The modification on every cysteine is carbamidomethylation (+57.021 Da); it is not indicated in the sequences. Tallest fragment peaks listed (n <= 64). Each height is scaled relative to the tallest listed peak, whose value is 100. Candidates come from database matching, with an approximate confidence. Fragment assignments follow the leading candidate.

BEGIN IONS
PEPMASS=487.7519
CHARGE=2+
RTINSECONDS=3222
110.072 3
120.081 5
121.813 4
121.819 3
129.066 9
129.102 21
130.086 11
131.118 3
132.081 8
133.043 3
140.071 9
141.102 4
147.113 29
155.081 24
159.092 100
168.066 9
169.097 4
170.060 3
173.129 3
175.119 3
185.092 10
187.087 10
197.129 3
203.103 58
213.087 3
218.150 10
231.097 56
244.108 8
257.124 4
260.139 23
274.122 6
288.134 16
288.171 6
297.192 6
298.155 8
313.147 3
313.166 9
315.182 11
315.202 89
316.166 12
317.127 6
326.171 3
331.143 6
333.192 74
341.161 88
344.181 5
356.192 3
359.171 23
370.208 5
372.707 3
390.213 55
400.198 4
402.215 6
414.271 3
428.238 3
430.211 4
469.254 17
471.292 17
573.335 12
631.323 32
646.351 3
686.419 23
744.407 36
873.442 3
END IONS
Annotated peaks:
129.102	y(1)-18
130.086	y(1)-17
133.043	imm(C(cam))
147.113	y(1)
203.103	a(2)
213.087	b(2)-18
218.150	y(2)
231.097	b(2)
297.192	y(3)-18
315.202	y(3)
316.166	y(6)^2+
317.127	int CGV
326.171	b(3)-18
331.143	int LCG
344.181	b(3)
372.707	y(7)^2+
414.271	y(4)
430.211	int LCGV
471.292	y(5)
631.323	y(6)
744.407	y(7)
873.442	y(8)
Likeliest peptide: TELCGVPAK
Est. probability: 99%
Monoisotopic mass: 973.4903 Da
Explained intensity: 40%
Cleavages seen: 8 of 8
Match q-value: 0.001
Specificity: one end was not made by the enzyme
Order not fixed by the main ion series: none

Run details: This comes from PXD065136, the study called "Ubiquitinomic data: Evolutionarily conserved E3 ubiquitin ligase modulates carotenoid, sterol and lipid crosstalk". The sample comes from Phaffia rhodozyma. Experimental condition: strain: CBS 6938; genotype: wild type; material: cells; time: 12 h culture; extract: K-ε-GG ubiquitin remnant peptide enrichment. Proteolysis: trypsin. The mass spectrometer used was Q Exactive HF-X, with HCD as the fragmentation method.